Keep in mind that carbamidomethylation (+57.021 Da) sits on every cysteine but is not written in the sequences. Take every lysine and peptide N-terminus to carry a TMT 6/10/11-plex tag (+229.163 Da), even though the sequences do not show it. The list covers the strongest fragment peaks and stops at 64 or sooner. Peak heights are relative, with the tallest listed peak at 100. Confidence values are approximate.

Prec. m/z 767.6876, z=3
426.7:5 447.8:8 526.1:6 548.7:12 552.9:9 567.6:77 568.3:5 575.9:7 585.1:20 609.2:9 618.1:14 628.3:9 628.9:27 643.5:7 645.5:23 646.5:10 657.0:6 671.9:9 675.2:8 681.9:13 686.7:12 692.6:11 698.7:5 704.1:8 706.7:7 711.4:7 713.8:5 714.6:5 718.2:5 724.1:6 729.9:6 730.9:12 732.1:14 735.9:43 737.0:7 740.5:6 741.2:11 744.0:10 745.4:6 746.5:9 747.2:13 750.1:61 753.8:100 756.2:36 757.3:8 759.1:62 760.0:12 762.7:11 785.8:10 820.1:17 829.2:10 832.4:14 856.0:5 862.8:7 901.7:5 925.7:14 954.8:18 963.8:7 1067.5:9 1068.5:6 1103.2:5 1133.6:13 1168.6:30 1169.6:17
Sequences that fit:
  DNACTM(ox)ETPEM(ox)DPTAK | 90%
Formula: C87[13C]8H155N21[15N]2O36S3
Residues whose order the peaks leave open: D1-T5, M6-E7, P9-D12, P13-K16
Annotation: y8++ at 567.6, y11++ at 756.2, b8 at 1168.6, y4 at 645.5, b8++ at 585.1, b12-H2O++ at 820.1, b8 isotope at 1169.6, y9++ at 618.1, y8 at 1133.6, y4 isotope at 646.5, b12++ at 829.2, b7 at 1067.5, b8-H2O++ at 575.9, b7 isotope at 1068.5

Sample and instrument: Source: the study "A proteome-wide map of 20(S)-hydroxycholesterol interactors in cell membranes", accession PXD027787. The origin of the sample is Mus musculus. The sample was digested using trypsin. Fragmentation type: CID. Fragment m/z values are accurate only to about 0.5.